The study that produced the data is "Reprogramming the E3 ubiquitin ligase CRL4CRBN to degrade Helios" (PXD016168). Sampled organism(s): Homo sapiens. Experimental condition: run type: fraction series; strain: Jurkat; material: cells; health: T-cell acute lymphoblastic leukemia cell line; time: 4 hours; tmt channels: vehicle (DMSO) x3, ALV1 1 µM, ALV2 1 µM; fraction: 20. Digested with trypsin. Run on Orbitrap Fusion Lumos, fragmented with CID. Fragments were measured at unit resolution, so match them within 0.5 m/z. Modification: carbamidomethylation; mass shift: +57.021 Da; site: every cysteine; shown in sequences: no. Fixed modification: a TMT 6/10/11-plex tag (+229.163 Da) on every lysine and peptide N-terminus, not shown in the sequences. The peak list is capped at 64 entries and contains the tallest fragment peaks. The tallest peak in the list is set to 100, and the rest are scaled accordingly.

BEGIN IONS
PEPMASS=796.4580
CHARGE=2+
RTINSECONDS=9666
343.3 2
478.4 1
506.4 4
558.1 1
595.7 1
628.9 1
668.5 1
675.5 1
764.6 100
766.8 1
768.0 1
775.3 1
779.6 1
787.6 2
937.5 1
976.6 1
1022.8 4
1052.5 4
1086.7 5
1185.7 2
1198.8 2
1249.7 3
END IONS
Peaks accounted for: {"1086.7": "y10", "1249.7": "y11 +Y", "343.3": "b1 +L", "506.4": "b2 +Y", "976.6": "b6", "478.4": "a2", "787.6": "prec-H2O(2+)"}
Assignment: LYPILM(ox)SSGLPR (high)
Mods: oxidation on M6 | Calculated monoisotopic mass: 1590.9006 Da | Matched intensity: 14% | Protein's organism: Homo sapiens | Neutral mass: 1590.901 Da | Order not fixed by the main ion series: P3-M6, S7-R12